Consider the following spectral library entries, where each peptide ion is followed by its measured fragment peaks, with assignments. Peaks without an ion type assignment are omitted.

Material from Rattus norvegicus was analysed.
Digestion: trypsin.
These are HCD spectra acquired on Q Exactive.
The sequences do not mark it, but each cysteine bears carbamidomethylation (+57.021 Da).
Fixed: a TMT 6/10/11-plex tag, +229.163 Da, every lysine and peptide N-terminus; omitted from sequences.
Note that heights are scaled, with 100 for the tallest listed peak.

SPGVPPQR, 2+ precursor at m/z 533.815
750.423: 96 y7, 733.398: 8 y7-NH3, 653.372: 8 y6, 570.344: 95 b4, 542.349: 49 a4, 524.807: 7 p-H2O^2, 497.283: 36 y4, 480.256: 52 y4-NH3, 471.275: 25 b3, 383.202: 18 y3-NH3,
323.170: 10 int. PPQ, 317.202: 48 b1, 289.207: 23 a1, 230.170: 100 tag ion, 175.119: 40 y1
Probability correct: 0.99

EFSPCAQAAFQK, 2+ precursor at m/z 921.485
1483.755: 12 y11, 1466.683: 7 b11, 1338.634: 11 b10, 1336.686: 15 y10, 1310.644: 4 a10, 1249.655: 43 y9, 1232.629: 4 y9-NH3, 1191.566: 19 b9, 1163.567: 3 a9, 1152.598: 7 y8,
1120.528: 20 b8, 1092.534: 5 a8, 1049.491: 26 b7, 1021.498: 6 a7, 992.570: 14 y7, 912.973: 11 p-NH3^2, 912.479: 7 p-H2O^2, 904.508: 6 y6-NH3, 850.396: 17 b5, 822.400: 10 a5,
793.476: 33 y5, 722.439: 30 y4, 651.402: 39 y3, 599.260: 4 int. PCAQAA, 593.313: 60 b3, 575.302: 10 b3-H2O, 565.317: 25 a3, 528.223: 4 int. PCAQA, 506.281: 51 b2, 504.334: 35 y2,
487.308: 6 y2-NH3, 486.323: 4 y2-H2O, 478.286: 23 a2, 457.185: 10 int. PCAQ, 376.275: 43 y1, 359.212: 69 b1, 331.218: 28 a1, 329.128: 8 int. PCA, 271.140: 3 int. AQA, 258.090: 9 int. PC,
230.170: 100 tag ion, 230.096: 4 int. PC-CO, 120.081: 6 immonium F
Probability correct: 0.99

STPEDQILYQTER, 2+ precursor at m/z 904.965
1492.727: 16 y12, 1391.679: 83 y11, 1294.624: 8 y10, 1276.662: 11 b9, 1165.584: 23 y9, 1113.599: 30 b8, 1050.557: 92 y8, 1033.533: 11 y8-NH3, 1032.546: 7 y8-H2O, 1000.514: 37 b7,
972.519: 9 a7, 922.497: 10 y7, 895.959: 17 p-H2O^2, 887.430: 63 b6, 859.430: 6 a6, 809.415: 19 y6, 759.372: 74 b5, 696.330: 19 y5, 644.345: 21 b4, 583.272: 10 int. PEDQI,
533.268: 12 y4, 516.240: 6 y4-NH3, 470.188: 14 int. PEDQ, 418.250: 71 b2, 405.210: 13 y3, 400.239: 15 b2-H2O, 390.255: 42 a2, 388.182: 12 y3-NH3, 342.129: 12 int. PED, 317.202: 74 b1,
304.161: 8 y2, 292.129: 10 int. YQ, 289.207: 26 a1, 287.135: 6 y2-NH3, 244.093: 8 int. DQ, 231.097: 7 int. TE, 230.170: 100 tag ion, 175.119: 74 y1, 158.092: 12 y1-NH3, 136.076: 20 immonium Y,
112.087: 7 immonium R-NH3, 101.071: 6 immonium Q
Probability correct: 0.99

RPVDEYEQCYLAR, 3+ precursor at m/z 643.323
1231.538: 11 y9, 1102.493: 8 y8, 939.435: 13 y7, 809.435: 18 b5-NH3, 793.366: 12 y6-NH3, 703.832: 10 b9^2, 697.419: 12 b4, 682.333: 26 y5, 680.392: 21 b4-NH3, 637.983: 17 p-NH3^3 13C,
637.652: 11 p-NH3^3, 623.816: 16 b8^2, 565.366: 9 b3-NH3, 560.289: 25 b7^2 13C, 559.788: 22 b7^2, 522.303: 17 y4, 495.266: 15 b6^2, 413.734: 27 b5^2, 386.271: 7 b1, 359.240: 12 y3,
349.213: 96 b4^2, 324.102: 8 int. CY, 296.106: 7 int. CY-CO, 246.156: 14 y2, 230.170: 6 tag ion, 229.129: 10 y2-NH3, 193.639: 9 b1^2, 175.119: 57 y1, 158.092: 14 y1-NH3, 136.076: 100 immonium Y,
133.043: 16 immonium C(cam), 112.087: 8 immonium R-NH3, 102.055: 16 immonium E, 101.071: 8 immonium Q
Probability correct: 0.99

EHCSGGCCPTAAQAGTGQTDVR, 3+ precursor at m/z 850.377
1373.684: 15 y14 13C, 1372.678: 14 y14, 1275.619: 5 y13, 1177.436: 15 b8, 1174.582: 14 y12, 1149.444: 18 a8, 1103.544: 34 y11, 1032.507: 22 y10, 1017.406: 22 b7, 1015.487: 11 y10-NH3,
1014.495: 5 y10-H2O, 989.411: 13 a7, 904.448: 40 y9, 857.377: 19 b6, 833.410: 39 y8, 800.355: 9 b5, 776.388: 8 y7, 743.335: 10 b4, 714.785: 7 b11-H2O^2, 688.773: 10 b10^2 13C,
688.273: 9 b10^2, 679.769: 42 b10-H2O^2 13C, 679.268: 30 b10-H2O^2, 675.341: 12 y6, 656.303: 11 b3, 628.308: 6 a3, 589.222: 29 b8^2, 509.208: 20 b7^2, 496.272: 21 b2, 468.276: 5 a2,
429.192: 22 b6^2, 400.681: 7 b5^2, 391.677: 5 b5-H2O^2, 372.170: 5 b4^2, 359.212: 10 b1, 359.138: 6 int. CPT, 341.182: 6 int. PTAA, 341.128: 12 int. CPT-H2O, 274.187: 100 y2, 270.144: 5 int. PTA,
252.134: 11 int. PTA-H2O, 200.103: 6 int. AQ, 199.108: 8 int. PT, 181.097: 13 int. PT-H2O, 175.119: 24 y1, 171.113: 11 int. PT-CO, 133.043: 30 immonium C(cam)
Probability correct: 0.99

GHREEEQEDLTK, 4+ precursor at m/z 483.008
821.411: 2 b5-NH3, 705.435: 3 y4, 687.422: 2 y4-H2O, 670.307: 100 b9^2, 661.796: 8 b9-NH3^2, 661.302: 5 b9-H2O^2, 612.794: 20 b8^2, 604.280: 6 b8-NH3^2, 590.407: 9 y3, 572.397: 5 y3-H2O,
548.273: 35 b7^2, 539.760: 6 b7-NH3^2, 539.268: 3 b7-H2O^2, 477.323: 74 y2, 475.730: 5 b6-NH3^2, 475.239: 3 b6-H2O^2, 459.314: 3 y2-H2O, 424.250: 3 b2, 419.722: 16 b5^2, 411.209: 4 b5-NH3^2,
376.276: 66 y1, 355.201: 4 b4^2, 346.687: 4 b4-NH3^2, 323.165: 2 b6^3, 290.680: 3 b3^2, 239.165: 4 y2^2, 230.170: 17 tag ion, 230.160: 3 y2-H2O^2, 110.072: 5 immonium H, 102.055: 10 immonium E,
101.071: 4 immonium Q
Probability correct: 0.99